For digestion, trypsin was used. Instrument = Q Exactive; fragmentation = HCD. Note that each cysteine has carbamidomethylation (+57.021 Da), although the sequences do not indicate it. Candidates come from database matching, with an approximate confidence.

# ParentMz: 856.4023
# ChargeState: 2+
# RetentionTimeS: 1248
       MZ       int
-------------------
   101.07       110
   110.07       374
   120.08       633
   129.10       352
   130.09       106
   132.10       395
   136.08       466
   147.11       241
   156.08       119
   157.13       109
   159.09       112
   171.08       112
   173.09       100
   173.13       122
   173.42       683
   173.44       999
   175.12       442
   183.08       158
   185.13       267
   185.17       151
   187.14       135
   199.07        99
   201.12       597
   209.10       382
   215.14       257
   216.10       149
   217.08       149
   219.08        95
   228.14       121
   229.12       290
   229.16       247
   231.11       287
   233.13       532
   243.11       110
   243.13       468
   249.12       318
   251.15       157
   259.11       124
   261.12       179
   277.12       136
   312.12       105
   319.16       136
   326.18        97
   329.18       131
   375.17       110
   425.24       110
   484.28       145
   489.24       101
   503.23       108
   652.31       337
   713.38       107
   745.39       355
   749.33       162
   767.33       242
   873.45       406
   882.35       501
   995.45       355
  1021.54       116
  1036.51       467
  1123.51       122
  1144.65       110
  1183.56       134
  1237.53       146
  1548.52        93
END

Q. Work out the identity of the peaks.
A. 101.07 [Imm-Q] | 136.08 [Imm-Y] | 175.12 [y1] | 187.14 [a2] | 215.14 [b2] | 375.17 [int. PYN] | 489.24 [y4] | 503.23 [int. PYNQ] | 652.31 [y5] | 749.33 [y12++] | 767.33 [y6] | 882.35 [y7] | 995.45 [y8] | 1123.51 [y9] | 1237.53 [y10]

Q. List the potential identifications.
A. LTPYNQIDDYGQER (99%)